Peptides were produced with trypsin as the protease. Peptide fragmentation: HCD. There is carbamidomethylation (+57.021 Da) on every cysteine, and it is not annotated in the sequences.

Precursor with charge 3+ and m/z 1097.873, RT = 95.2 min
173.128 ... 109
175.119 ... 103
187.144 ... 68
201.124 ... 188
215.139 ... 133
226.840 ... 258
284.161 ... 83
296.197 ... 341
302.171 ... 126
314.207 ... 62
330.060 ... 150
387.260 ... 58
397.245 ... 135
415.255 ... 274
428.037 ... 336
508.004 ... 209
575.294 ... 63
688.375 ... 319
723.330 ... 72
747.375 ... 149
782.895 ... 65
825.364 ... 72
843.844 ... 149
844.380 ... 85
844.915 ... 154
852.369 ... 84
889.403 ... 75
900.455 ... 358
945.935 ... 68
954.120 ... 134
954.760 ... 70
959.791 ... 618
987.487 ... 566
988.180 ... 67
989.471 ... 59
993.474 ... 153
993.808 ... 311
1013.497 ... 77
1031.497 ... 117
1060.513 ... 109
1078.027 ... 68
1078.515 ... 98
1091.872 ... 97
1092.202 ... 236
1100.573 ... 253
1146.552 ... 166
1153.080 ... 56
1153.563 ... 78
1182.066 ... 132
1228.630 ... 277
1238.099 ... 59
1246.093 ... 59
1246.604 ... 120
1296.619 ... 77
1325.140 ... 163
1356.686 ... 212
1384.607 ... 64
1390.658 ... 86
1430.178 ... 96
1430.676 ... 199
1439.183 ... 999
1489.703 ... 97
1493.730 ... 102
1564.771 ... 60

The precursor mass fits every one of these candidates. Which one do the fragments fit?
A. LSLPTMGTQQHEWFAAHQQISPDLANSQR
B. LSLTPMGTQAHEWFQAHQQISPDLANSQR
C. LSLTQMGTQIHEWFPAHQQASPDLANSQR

LSLTPMGTQAHEWFQAHQQISPDLANSQR, candidate B.

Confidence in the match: 99%
Assigned peaks: a2 (173.128), y1 (175.119), internal LT-CO (187.144), b2 (201.124), internal LT (215.139), internal SLT-H2O (284.161), b3-H2O (296.197), internal SLT (302.171), b3 (314.207), a4 (387.260), b4-H2O (397.245), b4 (415.255), y5 (575.294), y6 (688.375), y13++ (747.375), y14++ (782.895), y8 (900.455), y9 (987.487), y26+++ (993.474), y26+++ M+1 (993.808), y17++ (1013.497), y18++ (1078.027), precursor-H2O+++ (1091.872), precursor-NH3+++ (1092.202), y10 (1100.573), y19++ (1146.552), b20++ (1153.080), y20++ (1182.066), y11 (1228.630), y21++ (1246.093), y21++ M+1 (1246.604), y22++ (1296.619), y23++ (1325.140), y12 (1356.686), y24++ (1390.658), y25-H2O++ (1430.178), y25-NH3++ (1430.676), y25++ (1439.183), y26++ (1489.703), y13 (1493.730), y14 (1564.771)